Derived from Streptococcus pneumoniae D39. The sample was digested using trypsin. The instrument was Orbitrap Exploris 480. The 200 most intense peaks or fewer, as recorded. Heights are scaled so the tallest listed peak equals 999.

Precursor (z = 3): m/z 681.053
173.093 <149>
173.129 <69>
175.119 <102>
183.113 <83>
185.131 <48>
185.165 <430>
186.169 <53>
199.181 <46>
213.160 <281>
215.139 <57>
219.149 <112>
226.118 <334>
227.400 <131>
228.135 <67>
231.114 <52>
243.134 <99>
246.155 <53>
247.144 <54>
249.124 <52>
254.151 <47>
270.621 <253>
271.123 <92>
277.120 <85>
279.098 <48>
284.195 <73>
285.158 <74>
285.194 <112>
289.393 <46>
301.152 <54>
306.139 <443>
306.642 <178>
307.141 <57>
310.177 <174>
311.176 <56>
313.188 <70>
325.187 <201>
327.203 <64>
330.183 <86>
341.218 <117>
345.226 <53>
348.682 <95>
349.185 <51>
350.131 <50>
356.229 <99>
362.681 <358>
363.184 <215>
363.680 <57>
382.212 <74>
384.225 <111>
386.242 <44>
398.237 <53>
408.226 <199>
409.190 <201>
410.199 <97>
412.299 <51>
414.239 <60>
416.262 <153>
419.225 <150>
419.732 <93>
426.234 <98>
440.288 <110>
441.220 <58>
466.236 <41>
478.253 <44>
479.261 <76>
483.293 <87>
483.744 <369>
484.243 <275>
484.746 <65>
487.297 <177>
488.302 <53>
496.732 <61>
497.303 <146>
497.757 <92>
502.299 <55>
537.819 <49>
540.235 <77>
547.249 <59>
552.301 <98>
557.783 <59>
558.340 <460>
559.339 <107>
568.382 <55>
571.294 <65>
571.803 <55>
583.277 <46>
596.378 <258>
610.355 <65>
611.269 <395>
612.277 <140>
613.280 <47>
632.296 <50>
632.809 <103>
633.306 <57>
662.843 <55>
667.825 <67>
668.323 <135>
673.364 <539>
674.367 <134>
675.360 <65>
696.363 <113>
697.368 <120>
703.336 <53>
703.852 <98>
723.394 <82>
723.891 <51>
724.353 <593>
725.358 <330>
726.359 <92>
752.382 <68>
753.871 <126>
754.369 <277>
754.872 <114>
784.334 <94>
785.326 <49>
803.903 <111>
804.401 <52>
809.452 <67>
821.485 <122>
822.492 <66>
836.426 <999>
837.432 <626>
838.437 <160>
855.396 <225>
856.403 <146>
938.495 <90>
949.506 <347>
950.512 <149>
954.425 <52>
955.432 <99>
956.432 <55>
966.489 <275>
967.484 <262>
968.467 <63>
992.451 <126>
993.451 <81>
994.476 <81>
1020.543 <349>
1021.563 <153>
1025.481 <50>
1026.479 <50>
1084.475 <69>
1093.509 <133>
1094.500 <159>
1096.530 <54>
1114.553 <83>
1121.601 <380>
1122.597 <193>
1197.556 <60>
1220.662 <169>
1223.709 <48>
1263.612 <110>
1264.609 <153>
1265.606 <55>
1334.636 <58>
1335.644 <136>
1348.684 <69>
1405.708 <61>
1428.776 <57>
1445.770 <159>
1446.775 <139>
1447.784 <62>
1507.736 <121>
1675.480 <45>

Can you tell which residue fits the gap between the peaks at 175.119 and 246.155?
The interval measures 71.036 and matches alanine (A), residue mass 71.037.

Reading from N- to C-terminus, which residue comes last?
Arginine, symbol R.

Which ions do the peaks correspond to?
175.12: y1
185.17: a2
186.17: a2 isotope
213.16: b2
228.14: internal AGV
246.16: y2
254.15: internal GVP
284.20: b3
285.16: internal AGVG
313.19: internal GVGV
325.19: internal VPQ
341.22: b4
345.23: y3
382.21: internal GVPQ
410.20: y8-NH3++
416.26: y4
426.23: internal PQVT
440.29: b5
487.30: y5
488.30: y5 isotope
497.30: b6
552.30: y11-H2O++
558.34: y6
559.34: y6 isotope
568.38: a7
596.38: b7
610.36: internal PQVTAI
673.36: y7
674.37: y7 isotope
723.39: y14++
723.89: y14++ isotope
821.49: b9
822.49: b9 isotope
836.43: y8
837.43: y8 isotope
838.44: y8 2nd isotope
949.51: y9
950.51: y9 isotope
1020.54: y10
1121.60: y11
1122.60: y11 isotope
1220.66: y12
1428.78: y14-NH3
1445.77: y14
1446.78: y14 isotope
1447.78: y14 2nd isotope

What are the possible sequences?
#1 VIAGVGVPQVTAIYDAAAVAR, probability 99%

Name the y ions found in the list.
y1, y2, y3, y4, y5, y6, y7, y8, y9, y10, y11, y12 and y14.

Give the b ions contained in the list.
b2, b3, b4, b5, b6, b7 and b9.

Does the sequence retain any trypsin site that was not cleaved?
Missed sites: 0.

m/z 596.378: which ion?
At m/z 596.378 the ion is b7, which denotes the first 7 residues (VIAGVGV), charge 1+.